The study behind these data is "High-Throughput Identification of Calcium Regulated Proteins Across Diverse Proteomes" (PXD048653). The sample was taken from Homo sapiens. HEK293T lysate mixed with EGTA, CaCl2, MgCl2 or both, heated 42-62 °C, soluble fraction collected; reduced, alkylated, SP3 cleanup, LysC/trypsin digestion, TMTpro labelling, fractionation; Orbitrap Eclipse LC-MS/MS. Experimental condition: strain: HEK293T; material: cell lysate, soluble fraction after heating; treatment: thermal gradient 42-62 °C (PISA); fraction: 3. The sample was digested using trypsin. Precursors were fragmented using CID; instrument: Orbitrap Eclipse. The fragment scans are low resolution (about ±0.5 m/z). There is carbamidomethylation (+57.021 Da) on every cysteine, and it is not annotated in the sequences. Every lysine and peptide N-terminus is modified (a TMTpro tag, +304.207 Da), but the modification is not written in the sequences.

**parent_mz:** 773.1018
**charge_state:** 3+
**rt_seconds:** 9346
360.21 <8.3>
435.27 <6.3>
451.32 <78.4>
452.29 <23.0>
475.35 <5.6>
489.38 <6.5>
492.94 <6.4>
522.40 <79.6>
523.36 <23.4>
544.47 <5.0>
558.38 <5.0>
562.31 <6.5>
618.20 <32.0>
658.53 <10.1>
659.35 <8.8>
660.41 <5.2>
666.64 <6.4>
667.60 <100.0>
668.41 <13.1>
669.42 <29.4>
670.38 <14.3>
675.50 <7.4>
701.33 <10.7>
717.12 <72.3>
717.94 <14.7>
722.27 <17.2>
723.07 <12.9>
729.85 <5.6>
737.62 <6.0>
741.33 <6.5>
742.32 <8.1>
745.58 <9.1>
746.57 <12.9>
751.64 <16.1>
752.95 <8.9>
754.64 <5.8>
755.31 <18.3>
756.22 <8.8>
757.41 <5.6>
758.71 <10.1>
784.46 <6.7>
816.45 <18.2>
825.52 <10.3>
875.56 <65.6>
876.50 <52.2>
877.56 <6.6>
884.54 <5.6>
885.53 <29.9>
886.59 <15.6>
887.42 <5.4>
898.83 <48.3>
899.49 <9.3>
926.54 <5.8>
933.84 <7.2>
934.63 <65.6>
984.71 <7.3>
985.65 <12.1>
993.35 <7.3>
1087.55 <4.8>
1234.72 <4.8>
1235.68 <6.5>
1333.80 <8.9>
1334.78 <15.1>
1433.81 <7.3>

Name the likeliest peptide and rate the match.
VASLAEPDFVVTDFAK
Confidence in the match: high, 99%
Close rivals: none

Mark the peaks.
451.32 y1 +K | 522.40 y2 +A | 669.42 y3 +F | 784.46 y4 +D | 885.53 y5 +T | 984.71 y6 +V | 492.94 y6++ | 722.27 y10++ | 475.35 b2 +VA | 562.31 b3 +S | 675.50 b4 +L | 746.57 b5 +A | 875.56 b6 +E | 1087.55 b8 +PD | 1234.72 b9 +F | 618.20 b9++ | 1333.80 b10 +V | 667.60 b10++ | 717.12 b11++ +V | 898.83 b14++ +TDF | 658.53 b10-H2O++ | 758.71 b12-H2O++ | 452.29 y1 M+1 | 523.36 y2 M+1 | 670.38 y3 M+1 | 886.59 y5 M+1

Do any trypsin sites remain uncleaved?
There are none.

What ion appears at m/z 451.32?
m/z 451.32 is labelled y1, which refers to the last residue (K), charge 1+.